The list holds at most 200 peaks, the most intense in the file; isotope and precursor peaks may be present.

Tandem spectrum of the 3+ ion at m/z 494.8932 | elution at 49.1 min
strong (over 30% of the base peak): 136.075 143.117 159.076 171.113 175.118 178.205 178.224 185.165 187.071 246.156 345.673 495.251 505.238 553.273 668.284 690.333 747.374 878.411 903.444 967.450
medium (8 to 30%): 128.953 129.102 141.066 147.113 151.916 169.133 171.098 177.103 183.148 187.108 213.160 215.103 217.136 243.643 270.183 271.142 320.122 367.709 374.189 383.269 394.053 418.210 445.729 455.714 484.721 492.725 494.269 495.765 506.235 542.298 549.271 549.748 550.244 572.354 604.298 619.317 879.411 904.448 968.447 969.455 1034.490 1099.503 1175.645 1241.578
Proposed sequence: GEGFDVMK(gg)SGDAR [99%]
Elemental formula: C60H95N19O23S
Precursor mass error: +0.6 ppm
Cleavages seen: 7 of 12
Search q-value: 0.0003
From protein: Developmentally-regulated GTP-binding protein 2 (DRG2, P55039)
Residues: 52-64
Taxon: Homo sapiens
Order not fixed by the main ion series: G1-E2, G3-V6, G10-D11
Assignments:
a2	159.076
y1	175.118
b2	187.071
y2	246.156
GFD internal	320.122
y6^2	374.189
y4	418.210
y5	505.238
y6	747.374
y7	878.411
y7 isotope	879.411

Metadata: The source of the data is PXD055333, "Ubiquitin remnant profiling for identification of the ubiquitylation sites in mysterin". Sampled organism(s): Homo sapiens. The sample: strain: HEK293T; material: cells; genotype: mysterin RING finger mutant (H4014N) overexpression; extract: K-ε-GG ubiquitin remnant peptide enrichment. The protease here was trypsin. The instrument in this experiment was Orbitrap Fusion Lumos; ions were fragmented by HCD.